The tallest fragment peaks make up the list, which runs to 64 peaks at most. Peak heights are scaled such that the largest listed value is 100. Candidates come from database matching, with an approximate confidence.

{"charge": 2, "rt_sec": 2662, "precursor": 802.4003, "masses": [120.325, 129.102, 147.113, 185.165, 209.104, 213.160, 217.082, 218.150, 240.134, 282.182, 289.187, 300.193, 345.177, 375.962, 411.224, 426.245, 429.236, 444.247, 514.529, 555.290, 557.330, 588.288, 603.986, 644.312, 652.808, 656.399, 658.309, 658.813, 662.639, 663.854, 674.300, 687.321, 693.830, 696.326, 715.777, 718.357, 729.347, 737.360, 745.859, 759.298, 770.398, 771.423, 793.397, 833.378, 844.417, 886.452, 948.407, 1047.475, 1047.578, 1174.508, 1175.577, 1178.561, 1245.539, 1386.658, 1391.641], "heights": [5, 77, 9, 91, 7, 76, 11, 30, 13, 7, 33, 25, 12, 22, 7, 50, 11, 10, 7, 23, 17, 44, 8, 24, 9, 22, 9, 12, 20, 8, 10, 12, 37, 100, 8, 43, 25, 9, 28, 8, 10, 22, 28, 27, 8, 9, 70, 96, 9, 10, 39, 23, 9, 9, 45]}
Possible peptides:
* LVSEKVDDYEHAAK (99%)
Modifications: none; Chemical formula: C70H110N18O25; Mass error: -1.8 ppm; Matched intensity: 86%; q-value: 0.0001; From protein: mRNA cap guanine-N(7) methyltransferase (RNMT, O43148); Residues: 429-442; Organism: Homo sapiens; Neutral mass: 1602.786 Da; Residues the ladder does not order: none
Peak annotations: 147.113 = y1, 218.150 = y2, 289.187 = y3, 426.245 = y4, 555.290 = y5, 718.357 = y6, 833.378 = y7, 948.407 = y8, 1047.475 = y9, 1175.577 = y10, 588.288 = y10^2, 652.808 = y11^2, 1391.641 = y12, 696.326 = y12^2, 745.859 = y13^2, 213.160 = b2, 300.193 = b3, 429.236 = b4, 557.330 = b5, 656.399 = b6, 771.423 = b7, 886.452 = b8, 1178.561 = b10, 658.309 = b11^2, 1386.658 = b12, 693.830 = b12^2, 729.347 = b13^2, 129.102 = y1-H2O, 687.321 = y12-H2O^2, 282.182 = b3-H2O, 411.224 = b4-H2O, 185.165 = a2, 793.397 = parent-H2O^2, 209.104 = internal-HA, 217.082 = internal-SE, 345.177 = internal-SEK, 444.247 = internal-VSEK, 658.813 = b11^2 M+1

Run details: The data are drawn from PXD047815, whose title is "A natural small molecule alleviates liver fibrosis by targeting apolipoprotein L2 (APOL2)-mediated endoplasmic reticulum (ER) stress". The sample was prepared from Homo sapiens. The proteins underwent trypsin digestion. Instrument used: Q Exactive. Fragmentation used: HCD.